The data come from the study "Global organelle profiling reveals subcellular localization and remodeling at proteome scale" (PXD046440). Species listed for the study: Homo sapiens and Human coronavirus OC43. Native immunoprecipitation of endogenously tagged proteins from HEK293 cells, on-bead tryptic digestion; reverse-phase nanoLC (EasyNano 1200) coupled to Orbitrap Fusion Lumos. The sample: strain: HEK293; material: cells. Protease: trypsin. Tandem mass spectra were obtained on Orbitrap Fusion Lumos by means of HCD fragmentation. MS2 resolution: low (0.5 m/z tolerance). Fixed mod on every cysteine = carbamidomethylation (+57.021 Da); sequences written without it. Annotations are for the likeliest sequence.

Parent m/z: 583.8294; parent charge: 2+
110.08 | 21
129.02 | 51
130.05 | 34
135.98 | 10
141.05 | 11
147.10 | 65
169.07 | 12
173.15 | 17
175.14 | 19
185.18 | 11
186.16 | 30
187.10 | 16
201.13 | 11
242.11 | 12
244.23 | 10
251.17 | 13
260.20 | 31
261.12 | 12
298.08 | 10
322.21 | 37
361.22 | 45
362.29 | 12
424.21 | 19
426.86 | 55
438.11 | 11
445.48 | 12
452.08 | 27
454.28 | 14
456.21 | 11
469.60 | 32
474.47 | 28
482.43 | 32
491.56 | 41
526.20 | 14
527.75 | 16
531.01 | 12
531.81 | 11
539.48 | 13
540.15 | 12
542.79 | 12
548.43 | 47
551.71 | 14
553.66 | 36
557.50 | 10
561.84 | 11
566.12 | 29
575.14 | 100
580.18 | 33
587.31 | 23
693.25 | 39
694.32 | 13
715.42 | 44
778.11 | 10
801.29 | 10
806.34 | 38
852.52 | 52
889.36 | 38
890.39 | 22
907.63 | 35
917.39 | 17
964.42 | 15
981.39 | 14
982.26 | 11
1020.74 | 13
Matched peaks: y1 +K (147.10), y2 +L (260.20), y3 +T (361.22), y4 +I (474.47), y5 +L (587.31), y6 +Q (715.42), y7 +H (852.52), y7++ (426.86), y8 +E (981.39), y8++ (491.56), y9++ +N (548.43), b2 +AN (186.16), b4 +EH (452.08), b5 +Q (580.18), b6 +L (693.25), b7 +I (806.34), b8 +T (907.63), y1-H2O (129.02), y2-H2O (242.11), y4-H2O (456.21), b2-NH3 (169.07), b3-NH3 (298.08), b8-H2O (889.36), a4 (424.21), precursor-H2O++ (575.14), H immonium (110.08), y3 13C (362.29), b6 13C (694.32), y8 13C (982.26)
Best hit: ANEHQLITLK
How sure: very strong
Molecular formula: C51H87N15O16
Monoisotopic mass: 1165.6455 Da
Explained intensity: 62%
Bond coverage: 9 of 9
From protein: Centromere-associated protein E (CENPE, Q02224)
Location: 1827-1836